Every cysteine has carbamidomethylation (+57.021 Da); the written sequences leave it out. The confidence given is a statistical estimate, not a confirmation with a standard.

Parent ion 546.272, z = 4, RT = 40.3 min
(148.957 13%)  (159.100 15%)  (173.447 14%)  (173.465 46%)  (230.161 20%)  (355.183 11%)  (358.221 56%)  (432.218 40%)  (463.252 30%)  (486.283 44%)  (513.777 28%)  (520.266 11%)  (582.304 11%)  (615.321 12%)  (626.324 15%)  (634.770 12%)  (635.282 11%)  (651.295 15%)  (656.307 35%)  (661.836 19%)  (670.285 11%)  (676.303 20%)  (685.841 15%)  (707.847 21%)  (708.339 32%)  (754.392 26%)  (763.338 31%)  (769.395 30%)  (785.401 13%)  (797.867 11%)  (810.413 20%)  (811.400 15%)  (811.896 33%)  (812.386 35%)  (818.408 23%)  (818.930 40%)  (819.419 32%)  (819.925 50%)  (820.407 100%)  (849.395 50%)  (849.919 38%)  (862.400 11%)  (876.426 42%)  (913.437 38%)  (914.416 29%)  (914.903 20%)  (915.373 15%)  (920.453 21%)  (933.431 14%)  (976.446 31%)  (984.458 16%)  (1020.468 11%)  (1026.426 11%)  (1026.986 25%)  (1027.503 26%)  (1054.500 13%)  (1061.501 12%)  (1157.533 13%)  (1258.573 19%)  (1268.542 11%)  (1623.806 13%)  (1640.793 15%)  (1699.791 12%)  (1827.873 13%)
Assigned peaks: 230.161 is z2 +VK | 358.221 is z3 +Q | 486.283 is z4 +Q | 615.321 is z5 +E | 769.395 is z7 +GP | 463.252 is z8²⁺ +R | 513.777 is z9²⁺ +T | 582.304 is z10²⁺ +H | 754.392 is z14²⁺ | 876.426 is z16²⁺ +M[+15.9949]P | 432.218 is c4 | 676.303 is c6 +M[+15.9949]P | 763.338 is c7 +S | 862.400 is c8 +V | 933.431 is c9 +A | 1020.468 is c10 +S | 1157.533 is c11 +H | 1258.573 is c12 +T | 707.847 is c13²⁺ +R | 849.395 is c16²⁺ +GPE | 913.437 is c17²⁺ +Q | 1026.986 is c19²⁺ +QV
Proposed sequence: NNVSM[+15.9949]PSVASHTRGPEQQVK [0.99]
Mods: oxidation on M5
Molecular formula: C89H148N30O32S
Calculated monoisotopic mass: 2181.0597 Da
Explained intensity: 38%
Bonds covered: 14 of 19
From protein: Kalirin (Kalrn, A2CG49)
Residues: 1056-1075
Precursor neutral mass: 2181.059 Da
Residues whose order the peaks leave open: N1-S4, M5-P6, G14-P15

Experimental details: Source organism: Mus musculus. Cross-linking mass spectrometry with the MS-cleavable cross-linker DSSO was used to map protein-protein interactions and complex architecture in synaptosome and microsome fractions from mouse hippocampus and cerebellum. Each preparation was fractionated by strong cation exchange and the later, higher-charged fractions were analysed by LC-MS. Conditions of this sample: run type: fraction series; strain: C57BL/6; material: hippocampus; extract: synaptosome fraction; treatment: DSSO cross-linking; fraction: SCX fraction 18. Proteolysis was carried out with trypsin. Spectra were recorded on LTQ Orbitrap Elite using ETD fragmentation.